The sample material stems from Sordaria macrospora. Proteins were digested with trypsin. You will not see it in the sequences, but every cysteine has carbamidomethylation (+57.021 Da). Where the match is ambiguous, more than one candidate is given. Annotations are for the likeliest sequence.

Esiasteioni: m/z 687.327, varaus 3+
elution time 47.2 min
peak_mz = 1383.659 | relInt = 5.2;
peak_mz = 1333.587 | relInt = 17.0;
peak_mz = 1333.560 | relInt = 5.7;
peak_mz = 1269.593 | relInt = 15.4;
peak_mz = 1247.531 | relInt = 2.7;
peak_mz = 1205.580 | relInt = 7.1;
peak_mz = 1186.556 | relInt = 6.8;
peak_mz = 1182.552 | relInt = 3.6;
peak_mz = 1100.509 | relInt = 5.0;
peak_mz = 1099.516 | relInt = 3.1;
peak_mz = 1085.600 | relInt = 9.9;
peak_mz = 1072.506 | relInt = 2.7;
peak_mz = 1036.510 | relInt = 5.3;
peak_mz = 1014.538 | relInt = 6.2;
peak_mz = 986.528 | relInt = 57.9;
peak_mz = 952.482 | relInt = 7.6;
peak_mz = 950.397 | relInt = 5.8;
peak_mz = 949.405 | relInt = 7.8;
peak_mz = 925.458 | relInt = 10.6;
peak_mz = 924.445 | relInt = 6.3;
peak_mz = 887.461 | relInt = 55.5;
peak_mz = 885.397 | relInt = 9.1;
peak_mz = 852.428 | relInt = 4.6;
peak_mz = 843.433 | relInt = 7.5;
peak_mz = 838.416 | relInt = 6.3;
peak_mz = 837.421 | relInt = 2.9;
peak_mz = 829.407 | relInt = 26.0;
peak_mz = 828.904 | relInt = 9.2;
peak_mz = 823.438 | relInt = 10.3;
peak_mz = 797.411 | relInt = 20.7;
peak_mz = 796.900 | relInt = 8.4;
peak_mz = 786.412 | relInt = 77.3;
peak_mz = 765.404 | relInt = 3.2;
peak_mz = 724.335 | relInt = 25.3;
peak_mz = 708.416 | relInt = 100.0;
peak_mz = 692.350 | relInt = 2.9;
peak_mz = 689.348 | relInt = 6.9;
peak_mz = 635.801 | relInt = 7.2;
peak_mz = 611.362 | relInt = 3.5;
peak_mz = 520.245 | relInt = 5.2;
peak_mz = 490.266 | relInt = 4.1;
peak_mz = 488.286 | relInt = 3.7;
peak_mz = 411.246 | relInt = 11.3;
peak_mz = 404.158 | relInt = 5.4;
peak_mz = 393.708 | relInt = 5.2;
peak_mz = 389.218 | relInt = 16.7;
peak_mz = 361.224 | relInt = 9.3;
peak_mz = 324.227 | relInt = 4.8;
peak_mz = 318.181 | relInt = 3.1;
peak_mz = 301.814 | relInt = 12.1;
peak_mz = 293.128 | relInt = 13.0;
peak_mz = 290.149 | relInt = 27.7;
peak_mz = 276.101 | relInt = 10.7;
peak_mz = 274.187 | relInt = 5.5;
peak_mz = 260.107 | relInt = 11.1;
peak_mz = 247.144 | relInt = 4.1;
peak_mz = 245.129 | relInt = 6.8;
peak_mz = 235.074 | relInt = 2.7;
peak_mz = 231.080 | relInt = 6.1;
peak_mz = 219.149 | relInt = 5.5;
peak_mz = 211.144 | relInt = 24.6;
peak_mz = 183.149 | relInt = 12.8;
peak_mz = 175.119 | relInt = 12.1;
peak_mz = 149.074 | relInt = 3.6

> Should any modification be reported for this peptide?
The answer is yes: oxidation on M9 and oxidation on M10.

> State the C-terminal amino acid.
Arginine (R)

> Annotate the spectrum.
175.119 -> y1 | 274.187 -> y2 | 276.101 -> b3 | 324.227 -> int(PLI) | 404.158 -> b4 | 411.246 -> y3 | 611.362 -> y5 | 708.416 -> y6 | 823.438 -> y7 | 828.904 -> y14^2 | 952.482 -> y8 | 1099.516 -> y9 | 1182.552 -> y10-CH4SO | 1269.593 -> y11-CH4SO | 1333.587 -> y11

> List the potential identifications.
SGMQPLISM(ox)M(ox)EDPSLHVR - 0.99

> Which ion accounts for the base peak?
m/z 708.416 is identified as y6, representing the last 6 residues (PSLHVR), charge 1+.

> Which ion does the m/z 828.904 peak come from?
What appears at m/z 828.904 is y14^2, namely the last 14 residues (PLISMMEDPSLHVR), charge 2+.

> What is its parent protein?
Importin-95 (SMACR_05454, A0A8S8ZI08), residues 413 to 430.

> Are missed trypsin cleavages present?
Missed cleavages: none.